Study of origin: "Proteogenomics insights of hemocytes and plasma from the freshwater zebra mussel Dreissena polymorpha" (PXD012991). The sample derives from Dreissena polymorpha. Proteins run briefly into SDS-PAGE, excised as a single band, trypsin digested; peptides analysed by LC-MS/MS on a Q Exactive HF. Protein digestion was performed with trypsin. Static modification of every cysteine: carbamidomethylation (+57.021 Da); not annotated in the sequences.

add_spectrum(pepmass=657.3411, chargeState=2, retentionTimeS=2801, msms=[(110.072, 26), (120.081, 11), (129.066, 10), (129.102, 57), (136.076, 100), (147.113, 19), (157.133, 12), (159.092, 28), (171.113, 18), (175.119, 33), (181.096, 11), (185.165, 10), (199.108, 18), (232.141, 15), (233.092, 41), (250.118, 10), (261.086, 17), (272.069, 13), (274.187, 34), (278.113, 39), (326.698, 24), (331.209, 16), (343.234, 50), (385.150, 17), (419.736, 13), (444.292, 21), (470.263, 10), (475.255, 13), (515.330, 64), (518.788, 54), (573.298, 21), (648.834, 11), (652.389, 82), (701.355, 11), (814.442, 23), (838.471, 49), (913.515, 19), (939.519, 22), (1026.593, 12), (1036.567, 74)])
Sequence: YNPTWHAIVGR [99%]
Mods: none; Elemental formula: C61H88N18O15; Calculated monoisotopic mass: 1312.6677 Da; Precursor error: -0.0 ppm; Bonds covered: 9 of 10; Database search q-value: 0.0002; Observed mass: 1312.668 Da; Order not fixed by the main ion series: Y1-N2
Peak labels:
110.072,Imm-H
136.076,Imm-Y
159.092,Imm-W
171.113,int PT-CO
175.119,y1
181.096,int PT-H2O
199.108,int PT
232.141,y2
250.118,a2
261.086,b2-NH3
278.113,b2
326.698,y6 2+
331.209,y3
419.736,y7 2+
444.292,y4
470.263,y8 2+
515.330,y5
518.788,y9 2+
648.834,precursor-NH3 2+
652.389,y6
838.471,y7
939.519,y8
1036.567,y9